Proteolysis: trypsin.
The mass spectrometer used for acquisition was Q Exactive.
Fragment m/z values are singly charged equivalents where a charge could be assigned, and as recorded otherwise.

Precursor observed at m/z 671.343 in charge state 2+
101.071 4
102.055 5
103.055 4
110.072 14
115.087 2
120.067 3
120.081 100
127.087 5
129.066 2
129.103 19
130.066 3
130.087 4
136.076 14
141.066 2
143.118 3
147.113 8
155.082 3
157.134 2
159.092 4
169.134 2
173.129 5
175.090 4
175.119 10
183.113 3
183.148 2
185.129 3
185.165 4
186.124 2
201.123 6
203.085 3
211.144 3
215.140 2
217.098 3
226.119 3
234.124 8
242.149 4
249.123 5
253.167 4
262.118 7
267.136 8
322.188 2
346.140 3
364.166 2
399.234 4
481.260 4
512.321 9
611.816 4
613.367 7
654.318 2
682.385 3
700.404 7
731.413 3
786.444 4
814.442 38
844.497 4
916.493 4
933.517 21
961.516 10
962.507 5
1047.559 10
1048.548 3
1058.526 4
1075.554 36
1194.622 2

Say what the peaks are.
120.081 = imm. F, 814.442 = b7, 1075.554 = b9, 933.517 = a8, 961.516 = b8, 1047.559 = a9, 512.321 = b4, 267.136 = y2, 234.124 = int NF-CO, 613.367 = b5, 262.118 = int NF, 700.404 = b6, 249.123 = y2-H2O, 102.055 = y1-H2O, 611.816 = b10++, 786.444 = a7, 1058.526 = b9-NH3, 399.234 = b3, 253.167 = b2-NH3, 481.260 = b8++, 120.067 = y1, 682.385 = b6-H2O, 215.140 = int LT

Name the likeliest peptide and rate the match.
IRELTSNFNFT, probability 0.99

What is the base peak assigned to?
Peak at m/z 120.081, assigned imm. F: the immonium ion of phenylalanine.

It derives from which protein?
Homeobox protein Hox-C10 (HOXC10, Q9NYD6), residues 332 to 342.

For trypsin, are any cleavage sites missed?
n = 1; after R2.

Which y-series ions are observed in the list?
y1 and y2.